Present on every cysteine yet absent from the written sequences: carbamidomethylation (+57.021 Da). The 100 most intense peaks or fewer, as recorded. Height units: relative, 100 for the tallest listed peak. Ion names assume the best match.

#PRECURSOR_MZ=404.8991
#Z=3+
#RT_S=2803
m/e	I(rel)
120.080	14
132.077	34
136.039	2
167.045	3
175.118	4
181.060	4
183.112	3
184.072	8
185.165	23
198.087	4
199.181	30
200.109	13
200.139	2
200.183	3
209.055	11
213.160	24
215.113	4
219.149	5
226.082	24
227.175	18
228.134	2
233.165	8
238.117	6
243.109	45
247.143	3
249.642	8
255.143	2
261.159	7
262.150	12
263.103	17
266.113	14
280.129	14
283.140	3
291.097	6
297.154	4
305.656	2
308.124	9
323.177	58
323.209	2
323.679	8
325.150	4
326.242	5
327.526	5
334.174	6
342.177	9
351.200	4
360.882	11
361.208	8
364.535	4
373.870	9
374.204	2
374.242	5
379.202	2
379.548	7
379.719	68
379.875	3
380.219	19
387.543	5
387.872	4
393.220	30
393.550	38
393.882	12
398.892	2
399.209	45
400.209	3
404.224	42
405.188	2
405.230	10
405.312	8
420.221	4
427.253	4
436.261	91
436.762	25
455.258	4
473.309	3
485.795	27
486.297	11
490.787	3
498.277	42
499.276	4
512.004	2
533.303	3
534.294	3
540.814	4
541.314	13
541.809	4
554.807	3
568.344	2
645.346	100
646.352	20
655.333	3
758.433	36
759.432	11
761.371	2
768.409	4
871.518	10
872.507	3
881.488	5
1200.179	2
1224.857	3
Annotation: 175.118 [y1 +R] | 262.150 [y2 +S] | 399.209 [y3 +H] | 200.109 [y3^2] | 498.277 [y4 +V] | 249.642 [y4^2] | 645.346 [y5 +F] | 323.177 [y5^2] | 758.433 [y6 +I] | 379.719 [y6^2] | 871.518 [y7 +L] | 436.261 [y7^2] | 485.795 [y8^2 +V] | 243.109 [b2 +NQ] | 342.177 [b3 +V] | 455.258 [b4 +L] | 568.344 [b5 +I] | 427.253 [y7-18^2] | 540.814 [y9-18^2] | 541.314 [y9-17^2] | 226.082 [b2-17] | 325.150 [b3-17] | 215.113 [a2] | 398.892 [precursor-18^3] | 185.165 [VL-28 internal] | 199.181 [LI-28 internal] | 200.139 [QV-28 internal] | 213.160 [VL internal] | 219.149 [FV-28 internal] | 227.175 [LI internal] | 228.134 [QV internal] | 233.165 [IF-28 internal] | 247.143 [FV internal] | 261.159 [IF internal] | 326.242 [VLI internal] | 374.242 [LIF internal] | 473.309 [VLIF internal] | 120.080 [immonium F] | 200.183 [LI-28 internal+i] | 323.679 [y5^2+i] | 380.219 [y6^2+i] | 400.209 [y3+i] | 436.762 [y7^2+i] | 486.297 [y8^2+i] | 646.352 [y5+i] | 759.432 [y6+i]
Proposed peptides:
1) NQVLIFVHSR (prob. 99%)
Modified residues: none; Bond coverage: 8 of 9; Protein: Pre-mRNA-splicing factor brr2 (brr2, Q9UT24); Location: 758-767; Organism: Schizosaccharomyces pombe; Order taken from the database: N1-Q2

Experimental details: Biological source: Schizosaccharomyces pombe. Tandem affinity purification of Cwf28-TAP complexes; DTT reduction, iodoacetamide alkylation, overnight trypsin digestion, C18 microtip cleanup; nanoLC C18 60-min gradient on Orbitrap Elite, DDA Top15 HCD; technical duplicates; MaxQuant iBAQ. The sample: strain: h- cwf28-TAP::KanMX4; genotype: Cwf28 C-terminally TAP-tagged; material: tandem affinity purification eluate from cells; treatment: bait: Cwf28-TAP; medium: YE + 5S, 32 °C; extract: tandem affinity purification, tryptic digest. Proteolytic enzyme: trypsin. Precursors were fragmented using HCD; instrument: LTQ Orbitrap Elite.